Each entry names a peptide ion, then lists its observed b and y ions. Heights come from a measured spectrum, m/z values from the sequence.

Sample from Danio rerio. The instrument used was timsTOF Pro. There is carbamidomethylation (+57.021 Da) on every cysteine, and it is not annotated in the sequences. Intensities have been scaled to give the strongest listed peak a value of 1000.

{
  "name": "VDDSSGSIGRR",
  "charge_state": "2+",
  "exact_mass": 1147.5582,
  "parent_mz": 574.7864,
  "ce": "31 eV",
  "mzs": [330.130,388.242,417.162,501.326,561.215,588.358,645.379,732.411,761.331,819.443,934.470,974.454,1049.497],
  "intensities": [424,153,322,169,610,949,796,508,831,1000,186,678,169],
  "annotation": ["b3+","y3+","b4+","y4+","b6+","y5+","y6+","y7+","b8+","y8+","y9+","b10+","y10+"]
}

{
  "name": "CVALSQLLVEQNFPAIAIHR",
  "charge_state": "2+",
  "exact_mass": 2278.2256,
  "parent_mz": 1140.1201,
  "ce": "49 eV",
  "mzs": [312.178,331.143,425.262,444.228,496.299,531.260,609.383,659.318,680.420,772.402,777.473,885.486,924.541,984.555,1038.584,1113.597,1166.643,1295.686,1507.838],
  "intensities": [583,597,500,681,1000,653,597,389,556,264,639,722,333,125,583,389,125,319,278],
  "annotation": ["y2+","b3+","y3+","b4+","y4+","b5+","y5+","b6+","y6+","b7+","y7+","b8+","y8+","b9+","y9+","b10+","y10+","y11+","y13+"]
}

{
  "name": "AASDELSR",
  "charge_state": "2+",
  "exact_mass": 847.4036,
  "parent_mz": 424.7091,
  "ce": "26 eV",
  "mzs": [262.151,375.235,504.278,587.267,619.305,706.337,777.374],
  "intensities": [181,479,1000,250,465,903,222],
  "annotation": ["y2+","y3+","y4+","b6+","y5+","y6+","y7+"]
}

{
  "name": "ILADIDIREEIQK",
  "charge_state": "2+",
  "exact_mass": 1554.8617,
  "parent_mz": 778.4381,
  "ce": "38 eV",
  "mzs": [227.175,275.171,388.255,413.239,517.298,526.324,641.350,646.341,754.435,802.442,910.536,915.526,1030.553,1039.578,1143.637,1168.621,1258.664,1281.705,1329.701,1442.785],
  "intensities": [102,443,1000,341,466,341,932,375,114,227,307,659,511,125,364,170,114,455,125,284],
  "annotation": ["b2+","y2+","y3+","b4+","y4+","b5+","b6+","y5+","b7+","y6+","b8+","y7+","y8+","b9+","y9+","b10+","y10+","b11+","y11+","y12+"]
}

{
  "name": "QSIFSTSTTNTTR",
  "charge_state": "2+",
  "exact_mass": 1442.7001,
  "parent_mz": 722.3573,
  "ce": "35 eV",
  "mzs": [216.098,329.182,377.214,476.250,491.257,563.282,592.305,693.353,780.385,881.432,953.457,968.464,1067.500,1115.533,1228.617,1315.649],
  "intensities": [312,461,336,320,531,156,367,344,742,430,156,1000,344,328,70,70],
  "annotation": ["b2+","b3+","y3+","b4+","y4+","b5+","y5+","y6+","y7+","y8+","b9+","y9+","b10+","y10+","y11+","y12+"]
}

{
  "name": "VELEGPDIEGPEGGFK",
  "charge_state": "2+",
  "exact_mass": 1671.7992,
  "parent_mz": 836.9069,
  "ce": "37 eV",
  "mzs": [229.118,342.202,351.203,408.224,471.245,528.266,625.319,634.320,691.341,740.346,820.384,853.430,933.468,982.473,1039.494,1048.495,1145.547,1202.569,1322.611,1331.611,1444.695],
  "intensities": [763,1000,780,848,780,848,729,610,373,678,898,593,780,661,373,153,339,153,153,644,576],
  "annotation": ["b2+","b3+","y3+","y4+","b4+","b5+","b6+","y6+","y7+","b7+","y8+","b8+","y9+","b9+","b10+","y10+","y11+","y12+","b13+","y13+","y14+"]
}

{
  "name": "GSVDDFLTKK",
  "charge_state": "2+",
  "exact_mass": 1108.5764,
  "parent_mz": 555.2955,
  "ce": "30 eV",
  "mzs": [244.129,275.208,359.156,376.255,474.183,489.340,621.251,636.408,751.435,835.383,866.462,965.530,1052.562],
  "intensities": [188,272,232,1000,272,188,214,322,165,156,183,500,98],
  "annotation": ["b3+","y2+","b4+","y3+","b5+","y4+","b6+","y5+","y6+","b8+","y7+","y8+","y9+"]
}

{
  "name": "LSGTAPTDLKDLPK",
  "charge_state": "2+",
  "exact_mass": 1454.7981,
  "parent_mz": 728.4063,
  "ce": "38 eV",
  "mzs": [244.166,357.250,359.193,430.230,472.277,713.456,743.357,828.483,1026.583,1097.620],
  "intensities": [346,673,423,212,808,423,231,404,1000,711],
  "annotation": ["y2+","y3+","b4+","b5+","y4+","y6+","b8+","y7+","y9+","y10+"]
}